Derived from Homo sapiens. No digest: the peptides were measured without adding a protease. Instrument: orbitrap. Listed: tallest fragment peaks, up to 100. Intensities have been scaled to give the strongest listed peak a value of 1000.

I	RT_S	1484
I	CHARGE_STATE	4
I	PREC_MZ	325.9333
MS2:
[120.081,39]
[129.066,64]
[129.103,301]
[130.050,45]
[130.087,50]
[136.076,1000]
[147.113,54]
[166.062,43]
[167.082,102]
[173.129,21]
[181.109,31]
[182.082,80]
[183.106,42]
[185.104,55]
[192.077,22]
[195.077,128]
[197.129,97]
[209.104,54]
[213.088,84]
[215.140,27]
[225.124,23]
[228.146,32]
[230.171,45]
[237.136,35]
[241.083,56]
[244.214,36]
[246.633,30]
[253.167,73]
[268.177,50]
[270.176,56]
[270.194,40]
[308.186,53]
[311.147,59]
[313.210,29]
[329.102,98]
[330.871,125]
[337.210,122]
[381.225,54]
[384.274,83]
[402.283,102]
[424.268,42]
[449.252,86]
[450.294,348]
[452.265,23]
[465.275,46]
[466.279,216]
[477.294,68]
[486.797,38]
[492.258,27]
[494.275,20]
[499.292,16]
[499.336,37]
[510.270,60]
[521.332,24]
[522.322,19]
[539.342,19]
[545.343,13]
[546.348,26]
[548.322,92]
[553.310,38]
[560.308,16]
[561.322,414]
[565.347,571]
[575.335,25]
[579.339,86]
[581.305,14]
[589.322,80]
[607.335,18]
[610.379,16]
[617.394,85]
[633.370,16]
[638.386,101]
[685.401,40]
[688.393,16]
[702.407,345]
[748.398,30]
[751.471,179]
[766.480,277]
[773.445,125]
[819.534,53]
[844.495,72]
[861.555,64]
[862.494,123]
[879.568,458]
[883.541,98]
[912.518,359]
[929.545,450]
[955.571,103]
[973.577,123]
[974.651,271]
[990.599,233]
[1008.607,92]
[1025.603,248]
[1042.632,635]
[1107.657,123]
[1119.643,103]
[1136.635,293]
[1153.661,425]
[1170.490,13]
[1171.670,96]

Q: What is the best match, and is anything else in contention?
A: EELRAHVRKY
How sure: 99%

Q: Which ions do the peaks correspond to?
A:
182.08 y1 +Y
466.28 y3 +RK
565.35 y4 +V
702.41 y5 +H
773.45 y6 +A
929.55 y7 +R
465.28 y7^2+
1042.63 y8 +L
1171.67 y9 +E
1119.64 b9
449.25 y3-17
548.32 y4-17
912.52 y7-17
1025.60 y8-17
1153.66 y9-18
241.08 b2-18
510.27 b4-18
581.31 b5-18
181.11 int(AH-28)
209.10 int(AH)
228.15 int(RA)
237.14 int(HV)
270.19 int(LR)
384.27 int(VRK)
521.33 int(HVRK)
136.08 immonium Y

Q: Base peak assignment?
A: The ion at m/z 136.076 is immonium Y, corresponding to the immonium ion of tyrosine.

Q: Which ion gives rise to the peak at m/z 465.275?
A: What appears at m/z 465.275 is y7^2+, namely the last 7 residues (RAHVRKY), charge 2+.

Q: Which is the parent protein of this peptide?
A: Nck-associated protein 1 (NCKAP1, Q9Y2A7), residues 413 to 422.

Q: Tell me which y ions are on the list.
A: y1, y3, y4, y5, y6, y7, y8 and y9.